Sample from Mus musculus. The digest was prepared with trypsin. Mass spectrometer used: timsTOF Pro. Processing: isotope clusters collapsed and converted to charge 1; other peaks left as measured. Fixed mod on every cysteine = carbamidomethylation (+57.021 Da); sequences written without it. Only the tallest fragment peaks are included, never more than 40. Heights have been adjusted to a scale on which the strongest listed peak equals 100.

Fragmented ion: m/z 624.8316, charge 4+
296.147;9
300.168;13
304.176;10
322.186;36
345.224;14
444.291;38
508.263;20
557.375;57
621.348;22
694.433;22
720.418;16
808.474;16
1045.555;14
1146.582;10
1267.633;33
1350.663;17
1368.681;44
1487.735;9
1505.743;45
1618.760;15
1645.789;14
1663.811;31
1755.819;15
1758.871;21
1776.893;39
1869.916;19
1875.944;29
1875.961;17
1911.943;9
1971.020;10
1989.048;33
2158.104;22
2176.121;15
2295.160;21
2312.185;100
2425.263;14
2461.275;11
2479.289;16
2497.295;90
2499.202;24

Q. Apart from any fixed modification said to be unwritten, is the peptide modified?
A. No modification to report.

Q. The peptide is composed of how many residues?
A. Residues: 22.

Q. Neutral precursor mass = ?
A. 2495.297 Da, from (m/z − 1.00728) × 4.

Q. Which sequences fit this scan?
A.
1) ALHWLVLGTHTSDEQNHLVVAR - 0.99

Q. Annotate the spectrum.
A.
* 300.168 = internal WL
* 304.176 = b3-H2O
* 322.186 = b3
* 345.224 = y3
* 444.291 = y4
* 508.263 = b4
* 557.375 = y5
* 621.348 = b5
* 694.433 = y6
* 720.418 = b6
* 808.474 = y7
* 1267.633 = y11
* 1350.663 = y12-H2O
* 1368.681 = y12
* 1487.735 = y13-H2O
* 1505.743 = y13
* 1645.789 = y15-H2O
* 1663.811 = y15
* 1758.871 = y16-H2O
* 1776.893 = y16
* 1875.961 = y17
* 1971.020 = y18-H2O
* 1989.048 = y18
* 2158.104 = y19-NH3
* 2295.160 = y20-NH3
* 2312.185 = y20
* 2425.263 = y21

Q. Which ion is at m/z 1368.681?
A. The annotation at m/z 1368.681 is y12, which stands for the last 12 residues (TSDEQNHLVVAR), charge 1+.

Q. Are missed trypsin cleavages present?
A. No.

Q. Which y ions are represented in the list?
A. y3, y4, y5, y6, y7, y11, y12, y13, y15, y16, y17, y18, y20 and y21.